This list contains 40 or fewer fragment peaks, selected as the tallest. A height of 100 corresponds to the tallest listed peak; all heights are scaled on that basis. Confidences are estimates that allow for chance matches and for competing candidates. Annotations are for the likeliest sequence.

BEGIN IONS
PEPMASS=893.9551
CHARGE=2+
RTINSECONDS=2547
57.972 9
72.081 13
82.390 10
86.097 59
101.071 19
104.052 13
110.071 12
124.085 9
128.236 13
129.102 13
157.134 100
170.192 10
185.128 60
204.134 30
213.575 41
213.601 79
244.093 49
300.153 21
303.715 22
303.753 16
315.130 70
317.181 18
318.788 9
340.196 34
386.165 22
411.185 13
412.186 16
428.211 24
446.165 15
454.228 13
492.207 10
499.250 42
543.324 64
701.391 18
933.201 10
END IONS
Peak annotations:
mz,ion
157.134,a2
315.130,int(DQA)
543.324,y5
185.128,b2
86.097,immonium L/I
244.093,int(DQ)
499.250,b5
340.196,int(PNK)
204.134,y2
428.211,b4
300.153,b3
101.071,immonium Q
701.391,y7
129.102,y1-H2O
411.185,b4-NH3
104.052,immonium M
Likeliest peptide: AIDQAMIDLDGTPNKGK, good, 90%
Modifications: none
Formula: C75H127N21O27S
Monoisotopic mass: 1785.8931 Da
Bond coverage: 7 of 16
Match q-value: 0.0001
Taxon: Fructobacillus tropaeoli

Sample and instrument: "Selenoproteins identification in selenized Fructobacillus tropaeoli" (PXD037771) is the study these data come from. The sample is from Fructobacillus tropaeoli. Conditions of this sample: strain: CRL 2034; material: cell-free extract; medium: MRSf; time: 24 h growth; extract: size-exclusion chromatography selenium peak fraction, trypsin digest. Peptides were generated by digestion with trypsin. The instrument was Q Exactive HF, and the fragmentation method was HCD.